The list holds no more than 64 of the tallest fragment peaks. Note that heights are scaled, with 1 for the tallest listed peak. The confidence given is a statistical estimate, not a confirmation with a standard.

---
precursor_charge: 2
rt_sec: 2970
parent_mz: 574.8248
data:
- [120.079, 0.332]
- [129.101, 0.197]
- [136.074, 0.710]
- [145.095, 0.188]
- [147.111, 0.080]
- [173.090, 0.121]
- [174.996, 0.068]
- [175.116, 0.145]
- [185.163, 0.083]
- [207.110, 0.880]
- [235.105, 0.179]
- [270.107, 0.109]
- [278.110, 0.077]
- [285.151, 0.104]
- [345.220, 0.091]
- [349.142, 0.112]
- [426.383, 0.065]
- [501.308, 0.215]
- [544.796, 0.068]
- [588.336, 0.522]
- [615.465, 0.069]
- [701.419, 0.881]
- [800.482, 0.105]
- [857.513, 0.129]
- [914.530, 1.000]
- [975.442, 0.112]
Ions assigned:
* 175.116 = y1
* 345.220 = y3
* 501.308 = y5
* 588.336 = y6
* 701.419 = y7
* 800.482 = y8
* 857.513 = y9
* 914.530 = y10
* 235.105 = b2
* 349.142 = b4
* 207.110 = a2
* 278.110 = internal-YGG
* 136.074 = imm Y
Possible sequences: {"AYGGVLSGVAVR": "near certain, 99%"}
Molecular formula: C51H85N15O15; Mass error: +0.1 ppm; Matched intensity: 76%; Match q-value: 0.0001

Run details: Organism(s): Arabidopsis thaliana. Cleaved with trypsin. The peptide ions were fragmented by HCD; the mass spectrometer was Orbitrap Exploris 480.